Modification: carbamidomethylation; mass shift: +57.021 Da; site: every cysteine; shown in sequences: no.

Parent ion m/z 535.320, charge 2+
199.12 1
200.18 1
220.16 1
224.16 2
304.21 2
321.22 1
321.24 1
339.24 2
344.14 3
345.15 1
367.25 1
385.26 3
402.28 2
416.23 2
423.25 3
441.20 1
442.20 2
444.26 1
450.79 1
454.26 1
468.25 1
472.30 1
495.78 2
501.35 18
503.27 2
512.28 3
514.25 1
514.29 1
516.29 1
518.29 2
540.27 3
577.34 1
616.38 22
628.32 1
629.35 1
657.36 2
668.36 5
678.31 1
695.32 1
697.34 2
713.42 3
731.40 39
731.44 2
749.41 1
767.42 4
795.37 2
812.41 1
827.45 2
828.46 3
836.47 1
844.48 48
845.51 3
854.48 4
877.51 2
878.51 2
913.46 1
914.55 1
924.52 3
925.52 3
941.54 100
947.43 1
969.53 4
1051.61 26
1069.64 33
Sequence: KPLDDVKVR
Posterior probability: 99%
Modified residues: none | Chemical formula: C47H84N14O14 | Calculated monoisotopic mass: 1068.6291 Da | Backbone bonds with an ion: 6 of 8 | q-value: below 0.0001 | Protein's organism: Escherichia coli | Observed mass: 1068.625 Da | Stretches of unproven order: K7-R9
Fragment annotation: y3 +KVR 402.28; y4 +V 501.35; y5 +D 616.38; y6 +D 731.40; y7 +L 844.48; y8 +P 941.54; b3 +KPL 339.24; b4 +D 454.26; b6 +DV 668.36; y7-NH3 827.45; y8-NH3 924.52; b3-H2O 321.22; b8-H2O 877.51; parent 1069.64; internal LDD 344.14; b8-H2O isotope 878.51; y8-NH3 isotope 925.52

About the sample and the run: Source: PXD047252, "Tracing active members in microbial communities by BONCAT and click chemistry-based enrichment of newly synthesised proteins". The study covers Saccharomyces cerevisiae and Escherichia coli str. K-12 substr. W3110. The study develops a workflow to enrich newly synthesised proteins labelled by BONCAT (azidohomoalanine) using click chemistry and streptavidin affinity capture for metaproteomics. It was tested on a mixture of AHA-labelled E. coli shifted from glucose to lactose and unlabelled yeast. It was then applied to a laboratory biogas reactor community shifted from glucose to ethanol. Recorded for this sample: extract: newly synthesised protein eluate (amino acid-blocked streptavidin beads). enzyme=trypsin. The instrument was Bruker Daltonics timsTOF series.